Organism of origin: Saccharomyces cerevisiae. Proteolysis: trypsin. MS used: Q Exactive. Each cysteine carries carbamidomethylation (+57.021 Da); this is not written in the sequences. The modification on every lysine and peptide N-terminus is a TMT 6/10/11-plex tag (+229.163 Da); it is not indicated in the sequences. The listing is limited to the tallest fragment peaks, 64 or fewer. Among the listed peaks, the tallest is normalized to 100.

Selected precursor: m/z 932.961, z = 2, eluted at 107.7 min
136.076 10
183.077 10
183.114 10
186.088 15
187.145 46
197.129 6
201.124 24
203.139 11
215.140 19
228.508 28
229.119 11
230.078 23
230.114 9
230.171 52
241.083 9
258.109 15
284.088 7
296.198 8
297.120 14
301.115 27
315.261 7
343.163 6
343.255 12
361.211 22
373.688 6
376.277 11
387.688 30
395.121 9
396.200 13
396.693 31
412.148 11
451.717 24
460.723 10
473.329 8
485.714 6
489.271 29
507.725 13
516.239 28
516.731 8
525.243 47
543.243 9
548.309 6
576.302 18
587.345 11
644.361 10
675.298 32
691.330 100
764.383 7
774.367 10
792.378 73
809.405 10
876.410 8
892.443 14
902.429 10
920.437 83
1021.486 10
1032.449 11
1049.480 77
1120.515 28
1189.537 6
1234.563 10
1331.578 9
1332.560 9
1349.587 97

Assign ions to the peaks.
183.114 -> int VT-H2O | 186.088 -> int AN | 187.145 -> int TL-CO | 197.129 -> int TL-H2O | 201.124 -> int VT | 203.139 -> y2 | 215.140 -> int TL | 229.119 -> int DI | 230.078 -> int ND | 230.114 -> int TQ | 230.171 -> cleaved tag | 258.109 -> int QE | 301.115 -> int AND | 343.163 -> int NDI | 361.211 -> b1 | 489.271 -> b2 | 548.309 -> a3 | 576.302 -> b3 | 691.330 -> b4 | 764.383 -> a5 | 774.367 -> b5-H2O | 792.378 -> b5 | 892.443 -> a6 | 902.429 -> b6-H2O | 920.437 -> b6 | 1021.486 -> a7 | 1032.449 -> b7-NH3 | 1049.480 -> b7 | 1120.515 -> b8 | 1234.563 -> b9 | 1331.578 -> b10-H2O | 1332.560 -> b10-NH3 | 1349.587 -> b10

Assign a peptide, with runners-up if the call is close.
{"MQSDTQEANDIVTLA": "99%"}

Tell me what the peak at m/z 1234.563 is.
Identity of m/z 1234.563: b9 - the first 9 residues (MQSDTQEAN), charge 1+.

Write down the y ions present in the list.
y2.

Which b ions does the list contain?
b1, b2, b3, b4, b5, b6, b7, b8, b9 and b10.